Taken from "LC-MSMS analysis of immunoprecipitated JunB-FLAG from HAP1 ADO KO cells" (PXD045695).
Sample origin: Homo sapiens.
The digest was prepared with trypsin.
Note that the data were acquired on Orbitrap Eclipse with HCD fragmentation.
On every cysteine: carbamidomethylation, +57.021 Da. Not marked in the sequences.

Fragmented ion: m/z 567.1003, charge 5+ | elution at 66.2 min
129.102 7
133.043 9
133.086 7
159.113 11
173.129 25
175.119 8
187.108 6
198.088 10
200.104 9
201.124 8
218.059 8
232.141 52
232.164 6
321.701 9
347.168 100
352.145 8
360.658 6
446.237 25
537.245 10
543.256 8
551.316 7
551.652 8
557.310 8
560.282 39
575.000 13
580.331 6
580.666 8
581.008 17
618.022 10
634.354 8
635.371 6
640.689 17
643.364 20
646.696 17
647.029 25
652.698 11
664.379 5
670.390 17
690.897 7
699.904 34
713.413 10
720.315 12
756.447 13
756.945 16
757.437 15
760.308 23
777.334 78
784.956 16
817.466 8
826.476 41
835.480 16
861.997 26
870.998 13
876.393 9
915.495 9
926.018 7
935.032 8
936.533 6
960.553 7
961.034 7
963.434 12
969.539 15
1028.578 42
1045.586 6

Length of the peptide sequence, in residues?
It has 27 residues.

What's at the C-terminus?
Arginine [R].

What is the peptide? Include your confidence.
SLARELSGTIKEILGTAQSVGCNVDGR (very strong)

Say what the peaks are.
133.043 [immonium C(cam)], 159.113 [SV-CO internal], 173.129 [a2], 175.119 [y1], 187.108 [SV internal], 200.104 [AQ internal], 201.124 [b2], 218.059 [GC internal], 232.141 [y2], 347.168 [y3], 352.145 [y6-NH3 2+], 360.658 [y6 2+], 446.237 [y4], 537.245 [y10-H2O 2+], 543.256 [y5-NH3], 557.310 [b5], 560.282 [y5], 581.008 [b17 3+], 634.354 [b12-H2O 2+], 643.364 [b12 2+], 652.698 [b19 3+], 670.390 [b6], 690.897 [b13-H2O 2+], 699.904 [b13 2+], 720.315 [y6], 756.447 [b14 2+], 756.945 [b14 2+ iso1], 760.308 [y7-NH3], 777.334 [y7], 784.956 [b15 2+], 826.476 [b16-H2O 2+], 835.480 [b16 2+], 861.997 [b17-H2O 2+], 870.998 [b17 2+], 876.393 [y8], 915.495 [b9], 926.018 [b18-H2O 2+], 935.032 [b18 2+], 963.434 [y9], 969.539 [b19-H2O 2+], 1028.578 [b10]

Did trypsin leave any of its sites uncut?
Count: 2. Location: after R4 and K11.

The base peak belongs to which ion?
The ion y3 gives the peak at m/z 347.168; it corresponds to the last 3 residues (DGR), charge 1+.

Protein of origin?
Large ribosomal subunit protein uL11 (RPL12, P30050), residues 120 to 146.